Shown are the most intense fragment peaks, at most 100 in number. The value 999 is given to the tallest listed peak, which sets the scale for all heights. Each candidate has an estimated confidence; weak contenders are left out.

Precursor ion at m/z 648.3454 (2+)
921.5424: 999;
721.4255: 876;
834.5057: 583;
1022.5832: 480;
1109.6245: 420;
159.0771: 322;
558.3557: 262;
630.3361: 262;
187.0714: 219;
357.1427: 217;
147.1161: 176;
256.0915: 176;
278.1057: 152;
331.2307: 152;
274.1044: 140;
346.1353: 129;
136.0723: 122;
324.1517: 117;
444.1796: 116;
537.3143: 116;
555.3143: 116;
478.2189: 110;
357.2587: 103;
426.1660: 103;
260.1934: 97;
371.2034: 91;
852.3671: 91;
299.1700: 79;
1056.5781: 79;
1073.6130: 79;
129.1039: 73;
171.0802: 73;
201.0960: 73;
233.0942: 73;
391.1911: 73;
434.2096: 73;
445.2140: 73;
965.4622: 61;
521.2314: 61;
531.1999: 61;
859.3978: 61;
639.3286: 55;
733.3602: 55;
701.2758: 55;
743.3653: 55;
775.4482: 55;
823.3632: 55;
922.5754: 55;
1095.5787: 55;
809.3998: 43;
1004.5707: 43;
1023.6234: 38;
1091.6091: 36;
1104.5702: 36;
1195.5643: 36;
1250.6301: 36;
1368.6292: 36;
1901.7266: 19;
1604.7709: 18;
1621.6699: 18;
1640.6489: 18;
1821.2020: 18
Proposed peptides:
1. DASTSLYNIAIK (high, 99%)
Chemical formula: C57H94N14O20; Theoretical neutral mass: 1294.6769 Da; Error: -0.5 ppm; Matched intensity: 65%; Bond coverage: 9 of 11; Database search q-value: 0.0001; Measured neutral mass: 1294.676 Da; Order taken from the database: D1-A2, I11-K12
Ion assignments: 260.1934 [y2]; 331.2307 [y3]; 558.3557 [y5]; 721.4255 [y6]; 834.5057 [y7]; 921.5424 [y8]; 1022.5832 [y9]; 1109.6245 [y10]; 555.3143 [y10²⁺]; 187.0714 [b2]; 274.1044 [b3]; 852.3671 [b8]; 965.4622 [b9]; 129.1039 [y1-H2O]; 1004.5707 [y9-H2O]; 1091.6091 [y10-H2O]; 256.0915 [b3-H2O]; 357.1427 [b4-H2O]; 444.1796 [b5-H2O]; 159.0771 [a2]; 639.3286 [precursor-H2O²⁺]; 299.1700 [internal NIA]

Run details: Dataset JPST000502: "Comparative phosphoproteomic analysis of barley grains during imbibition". Recorded for this sample: organism: Hordeum vulgare; strain: Golden Promise; material: embryo; extract: phosphopeptide enrichment (HAMMOC, titania). Digestion was done with trypsin. Analysis was carried out on TripleTOF 5600.